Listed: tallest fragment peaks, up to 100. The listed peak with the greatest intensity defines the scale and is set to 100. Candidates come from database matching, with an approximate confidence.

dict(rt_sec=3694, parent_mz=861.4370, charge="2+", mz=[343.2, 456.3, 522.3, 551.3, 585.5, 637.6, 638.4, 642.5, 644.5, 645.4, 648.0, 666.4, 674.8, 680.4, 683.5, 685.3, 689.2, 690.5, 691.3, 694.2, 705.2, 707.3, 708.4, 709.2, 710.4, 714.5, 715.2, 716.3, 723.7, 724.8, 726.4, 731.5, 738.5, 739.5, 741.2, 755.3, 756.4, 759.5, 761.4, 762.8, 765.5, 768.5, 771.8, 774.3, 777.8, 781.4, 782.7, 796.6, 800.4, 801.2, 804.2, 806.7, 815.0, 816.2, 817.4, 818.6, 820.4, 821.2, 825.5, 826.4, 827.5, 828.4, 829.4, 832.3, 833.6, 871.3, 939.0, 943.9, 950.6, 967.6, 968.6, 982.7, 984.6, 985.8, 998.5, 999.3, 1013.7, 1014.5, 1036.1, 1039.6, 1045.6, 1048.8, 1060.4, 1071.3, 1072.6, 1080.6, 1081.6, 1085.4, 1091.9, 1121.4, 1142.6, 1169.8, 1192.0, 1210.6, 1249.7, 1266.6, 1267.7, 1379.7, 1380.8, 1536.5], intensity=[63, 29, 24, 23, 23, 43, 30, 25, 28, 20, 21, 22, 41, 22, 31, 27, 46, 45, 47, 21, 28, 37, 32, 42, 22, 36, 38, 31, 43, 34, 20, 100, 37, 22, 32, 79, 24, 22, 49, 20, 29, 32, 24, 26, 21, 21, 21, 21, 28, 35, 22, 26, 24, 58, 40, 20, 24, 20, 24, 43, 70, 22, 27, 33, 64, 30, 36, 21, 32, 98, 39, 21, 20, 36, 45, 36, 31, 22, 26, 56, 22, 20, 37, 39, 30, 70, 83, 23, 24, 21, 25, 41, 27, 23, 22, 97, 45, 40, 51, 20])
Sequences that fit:
  DAGVLGEIQTTDAYLR (0.99)
Modifications: none; Elemental formula: C74H120N20O27; Cleavages seen: 9 of 15; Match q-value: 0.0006; Observed mass: 1720.859 Da; Residues whose order the peaks leave open: G3-V4, G6-E7, Q9-T10, A13-R16
Explained peaks:
343.2  b(4)
456.3  b(5)
522.3  y(4)
637.6  y(5)
642.5  b(7)
690.5  y(12)²⁺
738.5  y(6)
739.5  y(6) M+1
755.3  b(8)
756.4  b(8) M+1
768.5  y(14)²⁺
804.2  y(15)²⁺
967.6  y(8)
968.6  y(8) M+1
984.6  b(10)
1080.6  y(9)
1249.7  y(11)-NH3
1266.6  y(11)
1267.7  y(11) M+1
1379.7  y(12)

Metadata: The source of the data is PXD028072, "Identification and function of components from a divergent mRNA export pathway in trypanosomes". Sample organism: Trypanosoma cruzi Dm28c. Recorded for this sample: strain: Dm28c; genotype: wild type. The proteins had been digested by trypsin. Source instrument: LTQ Orbitrap XL ETD. The fragment scans are low resolution (about ±0.5 m/z).